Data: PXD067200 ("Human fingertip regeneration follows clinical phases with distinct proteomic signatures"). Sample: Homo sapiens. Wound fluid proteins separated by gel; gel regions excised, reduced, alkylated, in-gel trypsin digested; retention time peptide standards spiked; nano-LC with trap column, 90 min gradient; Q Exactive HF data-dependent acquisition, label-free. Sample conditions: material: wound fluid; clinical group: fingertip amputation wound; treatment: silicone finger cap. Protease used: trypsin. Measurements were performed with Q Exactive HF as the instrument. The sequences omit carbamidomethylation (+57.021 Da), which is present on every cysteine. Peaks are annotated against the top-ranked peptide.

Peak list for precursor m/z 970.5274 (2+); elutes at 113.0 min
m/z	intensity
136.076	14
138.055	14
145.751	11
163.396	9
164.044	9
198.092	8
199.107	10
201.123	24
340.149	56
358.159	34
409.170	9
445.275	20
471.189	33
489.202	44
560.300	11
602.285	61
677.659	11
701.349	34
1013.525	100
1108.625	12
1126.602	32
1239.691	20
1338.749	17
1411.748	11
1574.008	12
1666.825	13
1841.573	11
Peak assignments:
- y4+, 445.275
- y5+ +D, 560.300
- y9+, 1013.525
- y10+ +L, 1126.602
- y11+ +L, 1239.691
- y12+ +V, 1338.749
- b3+ +(ac)-DLS, 358.159
- b4+ +M, 489.202
- b5+ +I, 602.285
- b6+ +V, 701.349
- b3-H2O+, 340.149
- b4-H2O+, 471.189
- int(LS), 201.123
Sequence: (ac)-DLSMIVLLPNEIDGLQK
Posterior probability: 90%
Alternative assignments: none found
Mods: acetylation on the N-terminus; Molecular formula: C86H146N20O28S; Precursor mass error: +3.4 ppm; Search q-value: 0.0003; Neutral mass: 1939.040 Da